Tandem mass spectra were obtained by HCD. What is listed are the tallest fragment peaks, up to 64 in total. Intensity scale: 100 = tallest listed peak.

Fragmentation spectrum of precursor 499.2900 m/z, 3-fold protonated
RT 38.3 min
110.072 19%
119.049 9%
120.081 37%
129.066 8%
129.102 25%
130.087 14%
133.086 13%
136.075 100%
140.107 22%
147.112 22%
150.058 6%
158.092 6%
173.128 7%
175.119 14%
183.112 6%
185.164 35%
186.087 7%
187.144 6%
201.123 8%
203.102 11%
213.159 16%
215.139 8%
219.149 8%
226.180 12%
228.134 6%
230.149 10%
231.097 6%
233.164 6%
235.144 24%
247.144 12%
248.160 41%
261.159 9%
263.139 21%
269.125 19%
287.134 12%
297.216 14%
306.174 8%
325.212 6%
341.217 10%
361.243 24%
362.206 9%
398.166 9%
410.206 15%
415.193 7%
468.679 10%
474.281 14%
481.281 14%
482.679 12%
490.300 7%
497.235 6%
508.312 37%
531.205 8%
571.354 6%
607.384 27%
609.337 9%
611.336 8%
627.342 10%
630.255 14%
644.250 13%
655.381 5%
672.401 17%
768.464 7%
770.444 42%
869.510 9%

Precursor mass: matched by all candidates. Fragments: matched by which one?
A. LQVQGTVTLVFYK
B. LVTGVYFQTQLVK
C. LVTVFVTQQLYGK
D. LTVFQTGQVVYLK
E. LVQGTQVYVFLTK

E, sequence LVQGTQVYVFLTK. The counts of b and y ions that match are 5 for A, 2 for B, 2 for C, 2 for D and 10 for E.

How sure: high, 99%
Peak assignments: y1 = 147.11, y2 = 248.16, y3 = 361.24, y4 = 508.31, y5 = 607.38, y6 = 770.44, y7 = 869.51, b2 = 213.16, b3 = 341.22, b6 = 627.34, y1-H2O = 129.10, y1-NH3 = 130.09, y2-H2O = 230.15, y4-H2O = 490.30, b5-H2O = 481.28, b6-H2O = 609.34, a2 = 185.16, int QG-CO = 158.09, int QG = 186.09, int LT-CO = 187.14, int LT = 215.14, int VF-CO = 219.15, int VQ = 228.13, int FL-CO = 233.16, int VY-CO = 235.14, int VF = 247.14, int FL = 261.16, int VY = 263.14, int QGT-H2O = 269.13, int QGT = 287.13, int VYV = 362.21, int YVF = 410.21, int QGTQ = 415.19, imm F = 120.08, imm Y = 136.08